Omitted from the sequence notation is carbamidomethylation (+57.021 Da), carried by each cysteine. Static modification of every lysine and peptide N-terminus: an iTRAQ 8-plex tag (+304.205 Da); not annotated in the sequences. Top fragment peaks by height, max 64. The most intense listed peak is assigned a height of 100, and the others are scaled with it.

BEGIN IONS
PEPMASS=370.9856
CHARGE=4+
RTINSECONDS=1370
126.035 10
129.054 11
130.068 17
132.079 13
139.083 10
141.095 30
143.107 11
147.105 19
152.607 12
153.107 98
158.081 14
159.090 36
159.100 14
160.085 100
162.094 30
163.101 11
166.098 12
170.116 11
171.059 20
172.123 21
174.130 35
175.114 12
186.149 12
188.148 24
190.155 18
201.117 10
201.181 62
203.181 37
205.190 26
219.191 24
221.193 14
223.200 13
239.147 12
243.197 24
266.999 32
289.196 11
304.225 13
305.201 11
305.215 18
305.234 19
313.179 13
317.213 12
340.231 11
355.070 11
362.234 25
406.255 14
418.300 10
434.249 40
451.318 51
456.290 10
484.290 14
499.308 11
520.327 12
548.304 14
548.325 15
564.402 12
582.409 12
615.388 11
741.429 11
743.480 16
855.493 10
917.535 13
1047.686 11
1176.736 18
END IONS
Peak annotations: {"451.32": "y1", "305.22": "whole tag", "917.54": "b5", "564.40": "y2", "1047.69": "y6"}
Possible sequences:
1. EIVRDIK | 55%
2. EVERVLK | 25%
3. IRDIDLK | 10%
The fragments do not clearly separate these candidates.

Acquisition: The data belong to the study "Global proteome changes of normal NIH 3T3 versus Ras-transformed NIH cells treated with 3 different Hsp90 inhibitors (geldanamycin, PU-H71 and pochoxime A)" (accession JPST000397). The origin of the sample is Mus musculus. Proteolysis was carried out with trypsin. Source instrument: TripleTOF 5600.